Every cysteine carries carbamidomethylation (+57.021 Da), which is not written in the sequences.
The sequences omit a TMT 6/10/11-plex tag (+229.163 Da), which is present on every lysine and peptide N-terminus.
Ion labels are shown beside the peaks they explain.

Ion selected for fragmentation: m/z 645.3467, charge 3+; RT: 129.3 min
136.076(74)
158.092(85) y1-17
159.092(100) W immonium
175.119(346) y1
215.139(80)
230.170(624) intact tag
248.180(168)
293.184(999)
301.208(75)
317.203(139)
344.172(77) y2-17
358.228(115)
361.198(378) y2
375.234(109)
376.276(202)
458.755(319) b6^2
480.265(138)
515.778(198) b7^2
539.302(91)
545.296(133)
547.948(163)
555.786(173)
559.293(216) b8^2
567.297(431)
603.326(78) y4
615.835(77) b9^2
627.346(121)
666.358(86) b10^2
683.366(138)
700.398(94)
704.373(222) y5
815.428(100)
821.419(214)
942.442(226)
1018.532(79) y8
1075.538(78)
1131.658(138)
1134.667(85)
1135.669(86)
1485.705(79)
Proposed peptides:
  RVSQTDNSITLEWR	99%
Mods: only the fixed ones
Precursor mass error: -1.9 ppm
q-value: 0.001
Protein: Tenascin (TNC, P24821)
Protein positions: 901-914
Protein's organism: Homo sapiens
Measured neutral mass: 1933.018 Da
Order taken from the database: R1-D6, L11-E12

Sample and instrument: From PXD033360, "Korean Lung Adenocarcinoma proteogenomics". This one is from Homo sapiens. Sample conditions: material: lung tissue; clinical group: never-smoker lung adenocarcinoma without EGFR or ALK alteration; extract: tryptic peptides, high-pH reversed-phase fraction, global proteome; fraction: 15. The protein sample was treated with trypsin for digestion. Peptides were fragmented with HCD and the spectra were recorded on Q Exactive.